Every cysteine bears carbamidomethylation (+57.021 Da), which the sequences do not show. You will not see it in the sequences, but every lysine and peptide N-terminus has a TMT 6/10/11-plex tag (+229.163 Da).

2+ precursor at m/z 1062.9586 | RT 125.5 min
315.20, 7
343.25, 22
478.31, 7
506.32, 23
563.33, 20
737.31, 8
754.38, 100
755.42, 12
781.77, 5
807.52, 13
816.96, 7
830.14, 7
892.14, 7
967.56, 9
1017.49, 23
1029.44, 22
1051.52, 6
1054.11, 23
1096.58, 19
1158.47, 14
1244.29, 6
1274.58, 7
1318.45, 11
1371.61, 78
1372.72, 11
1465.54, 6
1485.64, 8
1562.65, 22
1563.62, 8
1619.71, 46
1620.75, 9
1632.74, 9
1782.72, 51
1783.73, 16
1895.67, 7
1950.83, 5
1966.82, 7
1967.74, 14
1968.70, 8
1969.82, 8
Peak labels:
m/z 754.38: y6
m/z 1029.44: y8
m/z 1158.47: y9
m/z 1318.45: y10
m/z 1465.54: y11
m/z 1562.65: y12
m/z 781.77: y12++
m/z 1619.71: y13
m/z 1782.72: y14
m/z 892.14: y14++
m/z 343.25: b1
m/z 506.32: b2
m/z 563.33: b3
m/z 807.52: b5
m/z 967.56: b6
m/z 1096.58: b7
m/z 1371.61: b9
m/z 1485.64: b10
m/z 1632.74: b11
m/z 1950.83: b14
m/z 737.31: y6-NH3
m/z 315.20: a1
m/z 478.31: a2
m/z 1054.11: parent-H2O++
m/z 755.42: y6 isotope
m/z 1372.72: b9 isotope
m/z 1563.62: y12 isotope
m/z 1620.75: y13 isotope
m/z 1783.73: y14 isotope
Putative peptide: IYGPFCECDNFSCAR
Estimated probability: 0.99
Mods: only the fixed ones
Matched intensity: 86%
From protein: Integrin beta-5 (ITGB5, P18084)
Position in protein: 543-557
Order not shown by the fragments: C8-D9, S12-A14

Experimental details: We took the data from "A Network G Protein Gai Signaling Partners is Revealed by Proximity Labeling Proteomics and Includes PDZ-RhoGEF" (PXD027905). Sample origin: Homo sapiens. Proteins were subjected to digestion with trypsin. Instrument and fragmentation method: Orbitrap Fusion, CID. Fragments were measured at unit resolution, so match them within 0.5 m/z.